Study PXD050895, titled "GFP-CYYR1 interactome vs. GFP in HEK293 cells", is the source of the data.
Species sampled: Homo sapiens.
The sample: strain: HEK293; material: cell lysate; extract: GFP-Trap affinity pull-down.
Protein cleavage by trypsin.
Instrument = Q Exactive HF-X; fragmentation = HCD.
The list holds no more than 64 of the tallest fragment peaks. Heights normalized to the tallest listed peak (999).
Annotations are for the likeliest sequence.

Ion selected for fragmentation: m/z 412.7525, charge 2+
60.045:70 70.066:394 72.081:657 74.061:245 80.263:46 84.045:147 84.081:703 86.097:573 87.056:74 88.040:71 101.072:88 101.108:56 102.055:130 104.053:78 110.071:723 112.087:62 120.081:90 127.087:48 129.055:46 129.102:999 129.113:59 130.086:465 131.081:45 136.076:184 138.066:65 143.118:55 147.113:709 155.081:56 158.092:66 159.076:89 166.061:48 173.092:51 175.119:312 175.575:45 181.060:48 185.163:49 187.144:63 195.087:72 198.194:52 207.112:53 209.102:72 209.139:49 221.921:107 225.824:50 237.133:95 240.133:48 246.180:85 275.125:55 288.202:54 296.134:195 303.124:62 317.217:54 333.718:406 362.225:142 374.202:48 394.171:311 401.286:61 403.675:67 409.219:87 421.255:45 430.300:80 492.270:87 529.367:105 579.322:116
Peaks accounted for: y1-H2O = 129.102 | H immonium = 110.071 | y1 = 147.113 | K-NH3 immonium = 84.081 | V immonium = 72.081 | L/I immonium = 86.097 | y1-NH3 = 130.086 | y6++ = 333.718 | a1 = 74.061 | b3 = 296.134 | y7++ = 362.225 | b6 = 579.322 | y5 = 529.367 | int(HV) = 237.133 | b2 = 159.076 | y2 = 246.180 | y4 = 430.300 | int(GH) = 195.087 | K immonium = 101.108 | y3 = 317.217 | int(HV-CO) = 209.139 | a2 = 131.081 | int(HVIA) = 421.255
Candidate peptides:
* TGHVIAVK - 99%
PTMs: none; Formula: C37H65N11O10; Theoretical neutral mass: 823.4916 Da; Precursor error: -1.4 ppm; Matched intensity: 65%; Bond coverage: 7 of 7; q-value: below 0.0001; Protein match: Dual specificity mitogen-activated protein kinase kinase 7 (MAP2K7, O14733); Position in protein: 142-149; Taxon: Homo sapiens; Observed mass: 823.490 Da; Residues the ladder does not order: none